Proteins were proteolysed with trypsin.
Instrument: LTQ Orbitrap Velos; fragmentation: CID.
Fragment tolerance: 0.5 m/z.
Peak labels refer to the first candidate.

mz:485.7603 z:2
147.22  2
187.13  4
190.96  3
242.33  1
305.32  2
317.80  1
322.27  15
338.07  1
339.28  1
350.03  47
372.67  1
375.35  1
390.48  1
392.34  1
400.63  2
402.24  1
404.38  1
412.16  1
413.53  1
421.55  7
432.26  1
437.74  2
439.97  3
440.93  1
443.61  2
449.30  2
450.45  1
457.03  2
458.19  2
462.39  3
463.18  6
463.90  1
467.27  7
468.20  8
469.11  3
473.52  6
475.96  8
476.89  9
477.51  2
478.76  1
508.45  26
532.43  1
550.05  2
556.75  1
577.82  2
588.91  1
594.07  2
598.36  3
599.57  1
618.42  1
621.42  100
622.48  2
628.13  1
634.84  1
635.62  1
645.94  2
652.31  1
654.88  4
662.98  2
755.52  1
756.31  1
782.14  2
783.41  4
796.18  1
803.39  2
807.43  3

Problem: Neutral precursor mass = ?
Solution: Computed: 969.506 Da. Method: (m/z − 1.00728) × 2.

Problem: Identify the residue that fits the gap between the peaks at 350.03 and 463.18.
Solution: They sit 113.15 apart, and that matches leucine or isoleucine (L/I) (residue mass 113.08).

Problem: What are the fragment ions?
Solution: 621.42 [y5], 350.03 [b2], 508.45 [y4], 322.27 [a2], 476.89 [parent-H2O^2], 463.18 [b3], 807.43 [y6], 622.48 [y5 M+1]

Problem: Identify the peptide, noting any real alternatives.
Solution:
1. YWISFVR (prob. 95%)

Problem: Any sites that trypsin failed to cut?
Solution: No missed sites.